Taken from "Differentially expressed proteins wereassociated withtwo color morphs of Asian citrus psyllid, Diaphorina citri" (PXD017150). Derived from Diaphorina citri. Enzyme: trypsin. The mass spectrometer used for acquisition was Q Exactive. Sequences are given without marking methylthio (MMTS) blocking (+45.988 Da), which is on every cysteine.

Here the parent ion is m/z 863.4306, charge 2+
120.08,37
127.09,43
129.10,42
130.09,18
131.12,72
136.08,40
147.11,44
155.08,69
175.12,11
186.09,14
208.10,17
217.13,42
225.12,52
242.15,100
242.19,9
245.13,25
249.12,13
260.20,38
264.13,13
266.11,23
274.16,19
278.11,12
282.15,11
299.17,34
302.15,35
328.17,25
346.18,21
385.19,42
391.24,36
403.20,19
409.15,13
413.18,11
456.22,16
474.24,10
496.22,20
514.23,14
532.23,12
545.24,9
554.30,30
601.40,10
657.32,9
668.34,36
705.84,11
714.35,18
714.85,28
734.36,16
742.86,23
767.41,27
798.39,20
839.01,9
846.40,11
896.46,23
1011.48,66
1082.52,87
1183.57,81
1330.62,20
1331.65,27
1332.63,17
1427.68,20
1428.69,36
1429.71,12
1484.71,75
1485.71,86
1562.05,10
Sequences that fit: {"LQGPFTADEVNYMLK": 0.99}
Mods: none
Calculated monoisotopic mass: 1724.8444 Da
Mass error: +1.3 ppm
Share of listed intensity explained: 77%
Bonds covered: 13 of 14
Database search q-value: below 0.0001
Neutral mass: 1724.847 Da
Peak identities: 147.11 (y1), 260.20 (y2), 391.24 (y3), 554.30 (y4), 668.34 (y5), 767.41 (y6), 896.46 (y7), 1011.48 (y8), 1082.52 (y9), 1183.57 (y10), 1330.62 (y11), 1427.68 (y12), 714.35 (y12(2+)), 1484.71 (y13), 742.86 (y13(2+)), 242.15 (b2), 299.17 (b3), 129.10 (y1-H2O), 130.09 (y1-NH3), 242.19 (y2-H2O), 705.84 (y12-NH3(2+)), 225.12 (b2-NH3), 282.15 (b3-NH3), 127.09 (internal GP-CO), 155.08 (internal GP), 186.09 (internal QG), 217.13 (internal PF-CO), 245.13 (internal PF), 249.12 (internal FT), 278.11 (internal NY), 302.15 (internal GPF), 328.17 (internal PFT-H2O), 346.18 (internal PFT), 403.20 (internal GPFT), 409.15 (internal NYM), 120.08 (F immonium), 136.08 (Y immonium), 714.85 (y12(2+) M+1), 1428.69 (y12 M+1), 1485.71 (y13 M+1)